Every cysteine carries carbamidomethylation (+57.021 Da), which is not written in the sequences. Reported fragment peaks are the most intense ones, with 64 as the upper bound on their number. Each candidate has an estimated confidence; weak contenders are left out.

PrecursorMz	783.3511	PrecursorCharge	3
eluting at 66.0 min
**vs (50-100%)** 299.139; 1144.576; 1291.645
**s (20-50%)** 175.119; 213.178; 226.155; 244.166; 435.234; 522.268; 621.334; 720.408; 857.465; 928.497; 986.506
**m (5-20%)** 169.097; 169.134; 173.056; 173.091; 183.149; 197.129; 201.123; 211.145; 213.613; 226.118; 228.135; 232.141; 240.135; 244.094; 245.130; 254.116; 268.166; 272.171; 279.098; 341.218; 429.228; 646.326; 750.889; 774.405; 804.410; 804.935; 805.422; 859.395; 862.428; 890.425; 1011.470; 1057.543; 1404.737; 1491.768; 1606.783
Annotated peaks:
- 175.119: y(1)
- 435.234: y(3)
- 522.268: y(4)
- 621.334: y(5)
- 720.408: y(6)
- 857.465: y(7)
- 429.228: y(7)^2
- 928.497: y(8)
- 1057.543: y(9)
- 1144.576: y(10)
- 1291.645: y(11)
- 646.326: y(11)^2
- 1404.737: y(12)
- 1491.768: y(13)
- 1606.783: y(14)
- 1011.470: y(18)^2
- 299.139: a(2)
- 173.056: int DG
- 201.123: int SL
- 244.094: int DQ
- 279.098: int YD
Interpretation: YYDGDQDSLFSEAHVVSPYR
Certainty: very high
Next best: none close
PTMs: none | Chemical formula: C105H146N26O36 | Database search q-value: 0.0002 | Protein: RBR-type E3 ubiquitin transferase (DPMN_114639, A0A9D4KLC2) | Position in protein: 97-116 | Organism: Dreissena polymorpha | Observed mass: 2347.031 Da | Stretches of unproven order: D3-Q6, P18-Y19

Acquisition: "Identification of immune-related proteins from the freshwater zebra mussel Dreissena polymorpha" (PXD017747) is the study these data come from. The biological material was derived from Dreissena polymorpha. The protease here was trypsin. Instrument = Q Exactive HF.